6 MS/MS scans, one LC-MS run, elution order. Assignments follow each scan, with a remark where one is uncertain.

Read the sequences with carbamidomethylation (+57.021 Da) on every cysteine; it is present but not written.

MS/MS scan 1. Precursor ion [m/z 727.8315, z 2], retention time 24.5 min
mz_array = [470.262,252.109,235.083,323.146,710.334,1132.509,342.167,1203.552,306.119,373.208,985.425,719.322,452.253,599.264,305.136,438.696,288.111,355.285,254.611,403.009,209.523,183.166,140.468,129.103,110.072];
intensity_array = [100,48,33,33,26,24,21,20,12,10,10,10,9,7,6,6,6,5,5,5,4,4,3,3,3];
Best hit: NHAFEEQEPPEK
Estimated probability: 90%
Alternatives: none close
Mass error: +0.7 ppm | Protein's organism: Homo sapiens | Residues whose order the peaks leave open: N1-H2, F4-E8, P10-K12
Fragment ions:
110.072: imm(H)
129.103: y1-H2O
235.083: b2-NH3
252.109: b2
305.136: b3-H2O
306.119: b3-NH3
323.146: b3
373.208: y3
452.253: y4-H2O
470.262: y4
710.334: y6-NH3
719.322: precursor-NH3^2
1132.509: y9
1203.552: y10

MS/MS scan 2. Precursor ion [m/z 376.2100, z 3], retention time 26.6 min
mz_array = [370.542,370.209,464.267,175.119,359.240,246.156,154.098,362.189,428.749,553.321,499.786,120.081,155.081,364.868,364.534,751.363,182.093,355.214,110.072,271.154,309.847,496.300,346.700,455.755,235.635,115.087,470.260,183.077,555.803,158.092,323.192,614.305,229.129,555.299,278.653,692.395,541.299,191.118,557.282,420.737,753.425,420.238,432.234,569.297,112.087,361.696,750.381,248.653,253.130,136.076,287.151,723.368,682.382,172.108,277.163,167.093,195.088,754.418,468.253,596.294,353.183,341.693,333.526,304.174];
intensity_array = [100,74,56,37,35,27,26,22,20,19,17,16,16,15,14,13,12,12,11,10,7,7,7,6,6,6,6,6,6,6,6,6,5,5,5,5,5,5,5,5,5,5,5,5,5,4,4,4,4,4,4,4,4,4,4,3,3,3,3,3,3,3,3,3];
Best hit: QAAFRGHIAR
Estimated probability: 90%
Alternatives: none close
Mass error: -6.5 ppm | Protein's organism: Homo sapiens | Residues whose order the peaks leave open: none
Fragment ions:
110.072: imm(H)
112.087: imm(R-NH3)
120.081: imm(F)
158.092: y1-NH3
167.093: int(GH-CO)
172.108: a2
175.119: y1
182.093: b2-H2O
183.077: b2-NH3
195.088: int(GH)
229.129: y2-NH3
246.156: y2
248.653: y4^2
253.130: b3-H2O
277.163: y5^2
278.653: b5-H2O^2
304.174: int(FR)
309.847: y8^3
333.526: y9^3
346.700: y6-NH3^2
355.214: y6^2
359.240: y3
370.209: precursor-H2O^3
370.542: precursor-H2O^3 M+1
420.238: y7-NH3^2
420.737: y7-NH3^2 M+1
428.749: y7^2
432.234: b8-H2O^2
455.755: y8-NH3^2
464.267: y8^2
496.300: y4
499.786: y9^2
553.321: y5
557.282: b5-NH3
614.305: b6-NH3
692.395: y6-NH3
750.381: b7-H2O
751.363: b7-NH3

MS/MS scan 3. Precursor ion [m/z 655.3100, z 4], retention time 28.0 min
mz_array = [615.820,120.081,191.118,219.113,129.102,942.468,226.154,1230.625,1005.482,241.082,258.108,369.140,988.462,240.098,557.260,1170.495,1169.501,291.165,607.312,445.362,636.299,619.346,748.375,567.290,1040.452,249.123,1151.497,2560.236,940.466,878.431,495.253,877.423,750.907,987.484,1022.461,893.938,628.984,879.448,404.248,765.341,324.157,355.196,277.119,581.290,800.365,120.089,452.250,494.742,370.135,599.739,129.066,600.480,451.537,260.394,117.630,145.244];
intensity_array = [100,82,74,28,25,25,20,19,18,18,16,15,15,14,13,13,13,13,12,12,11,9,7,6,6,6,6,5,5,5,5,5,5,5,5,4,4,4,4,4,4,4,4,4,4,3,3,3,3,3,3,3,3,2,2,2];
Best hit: AFEEQ(+0.98)EPPEKSDPKQEESQISGK
Estimated probability: 55%
Alternatives: AFEEQEPPEKSDPKQEESQISGK picked at isotope +1 [45%]
A deamidated peptide is hard to tell from a heavier isotope of the unmodified one.
Protein's organism: Homo sapiens
Fragment ions for the first candidate:
120.081: imm(F)
129.102: y1-H2O
191.118: a2
219.113: b2
226.154: int(PK)
240.098: int(QE-H2O)
249.123: int(FE-CO)
258.108: int(QE)
277.119: int(FE)
291.165: y3
324.157: int(EPP)
355.196: int(PEK)
404.248: y4
452.250: int(PPEK)
567.290: y10^2
607.312: y11-NH3^2
615.820: y11^2
619.346: y6
748.375: y7
877.423: y8
878.431: y8 M+1
893.938: y16^2
942.468: y17^2
987.484: y9-H2O
988.462: y9-NH3
1005.482: y9
1169.501: b10-NH3
1170.495: b10-NH3 M+1
1230.625: y11

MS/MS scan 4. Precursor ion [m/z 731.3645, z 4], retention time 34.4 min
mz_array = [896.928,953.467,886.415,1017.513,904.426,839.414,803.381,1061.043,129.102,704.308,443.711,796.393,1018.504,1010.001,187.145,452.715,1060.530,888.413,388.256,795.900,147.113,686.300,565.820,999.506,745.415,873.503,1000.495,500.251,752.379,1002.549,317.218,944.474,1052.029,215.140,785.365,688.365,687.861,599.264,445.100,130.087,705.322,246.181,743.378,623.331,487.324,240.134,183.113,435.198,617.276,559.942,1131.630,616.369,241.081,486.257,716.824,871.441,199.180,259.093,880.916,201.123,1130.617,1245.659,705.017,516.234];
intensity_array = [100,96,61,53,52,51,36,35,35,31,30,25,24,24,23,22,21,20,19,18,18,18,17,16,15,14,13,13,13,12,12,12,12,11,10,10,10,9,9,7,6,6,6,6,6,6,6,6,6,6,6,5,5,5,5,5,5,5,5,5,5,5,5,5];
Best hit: KEEETSVTILDSSEEDKEKEEVAAVK
Estimated probability: 99%
Alternatives: none close
Mass error: +1.6 ppm | Protein's organism: Homo sapiens | Residues whose order the peaks leave open: K1-E4
Fragment ions:
129.102: y1-H2O
130.087: y1-NH3
147.113: y1
183.113: int(VT-H2O)
187.145: int(TI-CO)
201.123: int(VT)
215.140: int(TI)
240.134: b2-H2O
241.081: int(EE-H2O)
246.181: y2
259.093: int(EE)
317.218: y3
388.256: y4
443.711: b8-H2O^2
452.715: b8^2
486.257: int(KEEV)
487.324: y5
500.251: b9-H2O^2
516.234: b4
559.942: y15^3
565.820: y10^2
599.264: b5-H2O
616.369: y6
617.276: b5
623.331: y11^2
686.300: b6-H2O
687.861: y12^2
688.365: y12^2 M+1
704.308: b6
743.378: y13-H2O^2
745.415: y7
752.379: y13^2
785.365: b7-H2O
795.900: y14^2
803.381: b7
839.414: y15^2
873.503: y8
886.415: b8-H2O
888.413: y16-NH3^2
896.928: y16^2
904.426: b8
944.474: y17-H2O^2
953.467: y17^2
999.506: b9-H2O
1000.495: b9-NH3
1002.549: y9
1010.001: y18^2
1017.513: b9
1052.029: y19-NH3^2
1060.530: y19^2
1245.659: y11

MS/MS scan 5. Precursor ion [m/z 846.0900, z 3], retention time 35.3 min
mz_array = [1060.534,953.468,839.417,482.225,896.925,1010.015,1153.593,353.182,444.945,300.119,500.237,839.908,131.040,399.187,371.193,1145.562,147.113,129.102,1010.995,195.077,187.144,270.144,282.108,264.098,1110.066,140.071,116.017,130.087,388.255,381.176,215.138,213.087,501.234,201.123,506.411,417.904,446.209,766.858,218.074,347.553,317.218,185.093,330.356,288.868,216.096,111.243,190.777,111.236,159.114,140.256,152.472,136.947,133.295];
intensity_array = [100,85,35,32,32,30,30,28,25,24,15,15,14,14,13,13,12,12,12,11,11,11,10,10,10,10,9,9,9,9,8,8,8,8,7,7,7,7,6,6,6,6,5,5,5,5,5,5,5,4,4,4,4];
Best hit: ETSVTILDSSEEDKEKEEVAAVK
Estimated probability: 90%
Alternatives: none close
Mass error: +1.7 ppm | Protein's organism: Homo sapiens | Residues whose order the peaks leave open: E1-T2, S9-V19, A21-V22
Fragment ions:
129.102: y1-H2O
130.087: y1-NH3
147.113: y1
159.114: y3^2
187.144: int(TI-CO)
201.123: int(VT)
213.087: b2-H2O
215.138: int(TI)
300.119: b3-H2O
317.218: y3
371.193: int(EVAA)
388.255: y4
399.187: b4-H2O
500.237: b5-H2O
839.417: y15^2
896.925: y16^2
953.468: y17^2
1010.015: y18^2
1060.534: y19^2
1110.066: y20^2
1153.593: y21^2

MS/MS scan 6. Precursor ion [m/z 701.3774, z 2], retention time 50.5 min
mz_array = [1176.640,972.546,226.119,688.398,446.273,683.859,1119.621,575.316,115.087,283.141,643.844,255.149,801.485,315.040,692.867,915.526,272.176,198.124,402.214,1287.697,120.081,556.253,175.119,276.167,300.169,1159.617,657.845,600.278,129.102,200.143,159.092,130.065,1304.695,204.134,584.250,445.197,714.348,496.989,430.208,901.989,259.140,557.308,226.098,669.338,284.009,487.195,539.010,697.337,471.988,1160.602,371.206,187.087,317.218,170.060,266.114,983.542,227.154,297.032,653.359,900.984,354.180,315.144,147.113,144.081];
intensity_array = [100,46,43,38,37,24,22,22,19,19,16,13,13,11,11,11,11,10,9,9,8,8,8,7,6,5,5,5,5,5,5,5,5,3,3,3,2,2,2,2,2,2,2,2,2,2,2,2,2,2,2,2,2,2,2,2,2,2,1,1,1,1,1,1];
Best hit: PQGFGNLLEGLTR
Estimated probability: 99%
Alternatives: none close
Mass error: -0.7 ppm | Protein's organism: Homo sapiens | Residues whose order the peaks leave open: G10-L11
Fragment ions:
120.081: imm(F)
175.119: y1
198.124: a2
226.119: b2
255.149: a3
259.140: y2-NH3
266.114: b3-NH3
276.167: y2
283.141: b3
402.214: a4
430.208: b4
446.273: y4
557.308: y5-H2O
575.316: y5
584.250: b6-NH3
643.844: y12-H2O^2
688.398: y6
692.867: precursor-NH3^2
697.337: b7-NH3
801.485: y7
915.526: y8
972.546: y9
1119.621: y10
1159.617: y11-NH3
1176.640: y11
1304.695: y12

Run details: Material from Homo sapiens was analysed. The spectra were recorded with HCD fragmentation.